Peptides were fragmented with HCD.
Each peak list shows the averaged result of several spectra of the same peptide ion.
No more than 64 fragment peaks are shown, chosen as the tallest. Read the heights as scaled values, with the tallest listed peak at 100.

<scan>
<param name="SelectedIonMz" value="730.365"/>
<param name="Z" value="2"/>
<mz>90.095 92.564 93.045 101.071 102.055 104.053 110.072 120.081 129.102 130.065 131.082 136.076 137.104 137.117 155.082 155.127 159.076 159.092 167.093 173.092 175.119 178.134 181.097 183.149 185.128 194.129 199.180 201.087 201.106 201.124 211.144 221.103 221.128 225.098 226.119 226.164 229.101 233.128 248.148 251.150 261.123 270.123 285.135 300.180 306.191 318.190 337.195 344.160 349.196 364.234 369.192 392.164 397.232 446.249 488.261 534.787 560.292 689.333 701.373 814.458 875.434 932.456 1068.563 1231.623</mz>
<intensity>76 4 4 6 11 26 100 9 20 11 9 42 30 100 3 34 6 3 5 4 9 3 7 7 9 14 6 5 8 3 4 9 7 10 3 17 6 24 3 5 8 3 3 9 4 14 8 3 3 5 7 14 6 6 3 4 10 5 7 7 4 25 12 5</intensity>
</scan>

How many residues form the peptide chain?
The peptide is 13 residues long.

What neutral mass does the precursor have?
The calculation (m/z − 1.00728) × 2 returns 1458.715 Da.

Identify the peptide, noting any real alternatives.
1. MPYK[Label:13C(6)15N(2)]GSVENGAYK[Label:13C(6)15N(2)], probability 0.99

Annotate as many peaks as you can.
102.055 → imm E
104.053 → imm M
136.076 → imm Y
137.117 → y1-H2O+
155.127 → y1+
201.106 → a2+
229.101 → b2+
300.180 → y2-H2O+
318.190 → y2+
392.164 → b3+
397.232 → PYK[Label:13C(6)15N(2)] internal
446.249 → y4+
534.787 → y10++
560.292 → y5+
689.333 → y6+
875.434 → y8+
932.456 → y9+
1068.563 → y10+
1231.623 → y11+

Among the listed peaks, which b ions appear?
b2 and b3.

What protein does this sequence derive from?
Outer membrane protein A (ompA, P0A910), residues 82 to 94.

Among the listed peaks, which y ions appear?
y1, y2, y4, y5, y6, y8, y9, y10 and y11.